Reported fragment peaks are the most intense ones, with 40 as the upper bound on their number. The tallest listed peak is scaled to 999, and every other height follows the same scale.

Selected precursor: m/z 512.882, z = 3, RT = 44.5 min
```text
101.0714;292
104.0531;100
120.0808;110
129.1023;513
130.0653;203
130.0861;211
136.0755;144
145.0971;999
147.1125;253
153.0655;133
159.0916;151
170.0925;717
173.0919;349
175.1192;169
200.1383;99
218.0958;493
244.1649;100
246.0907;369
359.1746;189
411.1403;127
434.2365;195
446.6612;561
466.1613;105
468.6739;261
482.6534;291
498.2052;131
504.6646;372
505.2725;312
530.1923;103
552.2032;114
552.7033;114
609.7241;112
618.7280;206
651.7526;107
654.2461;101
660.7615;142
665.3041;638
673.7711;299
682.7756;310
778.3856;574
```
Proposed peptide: TASITC[+57.0215]SASGEWTK + a calcium ion in place of two protons (+37.947 Da) (site open)
How sure: 0.30
Could also be: another sequence or form, 0.70
Precursor neutral mass: 1535.624 Da
Annotation:
```text
101.0714;292 (unassigned)
104.0531;100 (unassigned)
120.0808;110 (unassigned)
129.1023;513 (y_1-H2O)
130.0653;203 (unassigned)
130.0861;211 (y_1-NH3)
136.0755;144 (unassigned)
145.0971;999 (a_2)
147.1125;253 (y_1)
153.0655;133 (unassigned)
159.0916;151 (imm. W)
170.0925;717 (unassigned)
173.0919;349 (b_2)
175.1192;169 (unassigned)
200.1383;99 (unassigned)
218.0958;493 (unassigned)
244.1649;100 (unassigned)
246.0907;369 (unassigned)
359.1746;189 (unassigned)
411.1403;127 (unassigned)
434.2365;195 (y_3)
446.6612;561 (unassigned)
466.1613;105 (unassigned)
468.6739;261 (unassigned)
482.6534;291 (unassigned)
498.2052;131 (unassigned)
504.6646;372 (unassigned)
505.2725;312 (unassigned)
530.1923;103 (unassigned)
552.2032;114 (unassigned)
552.7033;114 (unassigned)
609.7241;112 (unassigned)
618.7280;206 (unassigned)
651.7526;107 (unassigned)
654.2461;101 (unassigned)
660.7615;142 (unassigned)
665.3041;638 (unassigned)
673.7711;299 (y_12-H2O++)
682.7756;310 (y_12++)
778.3856;574 (unassigned)
```

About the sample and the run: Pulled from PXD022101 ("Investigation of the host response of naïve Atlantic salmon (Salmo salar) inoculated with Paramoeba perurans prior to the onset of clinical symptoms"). The sample is from Salmo salar. Conditions of this sample: material: blood serum. Enzymatic digestion was performed using trypsin. Acquisition: HCD on Q Exactive.